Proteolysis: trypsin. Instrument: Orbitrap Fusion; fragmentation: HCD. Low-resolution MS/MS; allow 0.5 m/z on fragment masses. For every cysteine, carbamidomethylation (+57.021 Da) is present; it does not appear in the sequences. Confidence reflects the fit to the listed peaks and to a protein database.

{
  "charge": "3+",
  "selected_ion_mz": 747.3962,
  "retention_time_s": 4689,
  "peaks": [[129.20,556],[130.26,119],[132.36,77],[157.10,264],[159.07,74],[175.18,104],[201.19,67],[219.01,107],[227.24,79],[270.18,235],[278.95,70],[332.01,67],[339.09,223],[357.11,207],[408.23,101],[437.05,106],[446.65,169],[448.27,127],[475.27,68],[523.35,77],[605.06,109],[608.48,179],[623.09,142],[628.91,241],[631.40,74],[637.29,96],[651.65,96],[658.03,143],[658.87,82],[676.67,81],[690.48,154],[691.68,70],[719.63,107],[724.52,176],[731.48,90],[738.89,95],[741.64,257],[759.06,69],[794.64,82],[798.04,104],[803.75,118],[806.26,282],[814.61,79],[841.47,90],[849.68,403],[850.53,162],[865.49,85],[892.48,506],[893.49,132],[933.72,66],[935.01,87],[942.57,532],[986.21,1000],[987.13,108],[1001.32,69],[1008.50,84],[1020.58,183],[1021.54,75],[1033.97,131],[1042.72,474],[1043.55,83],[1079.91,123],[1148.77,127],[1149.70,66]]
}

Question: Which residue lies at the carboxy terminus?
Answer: It is arginine (R).

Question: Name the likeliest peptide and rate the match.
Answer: (carb)-ILSWSYGEIKKPETINYR
Est. probability: 90%
Runners-up: -

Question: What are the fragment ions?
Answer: 129.20 = a1, 157.10 = b1, 159.07 = immonium W, 175.18 = y1, 270.18 = b2, 357.11 = b3, 631.40 = y10²⁺, 658.03 = y16³⁺, 724.52 = y12²⁺, 741.64 = prec-H2O³⁺, 806.26 = y13²⁺, 849.68 = y14²⁺, 892.48 = y7, 893.49 = y7+i, 933.72 = y15-H2O²⁺, 942.57 = y15²⁺, 986.21 = y16²⁺, 1020.58 = y8, 1021.54 = y8+i, 1042.72 = y17²⁺, 1148.77 = y9, 1149.70 = y9+i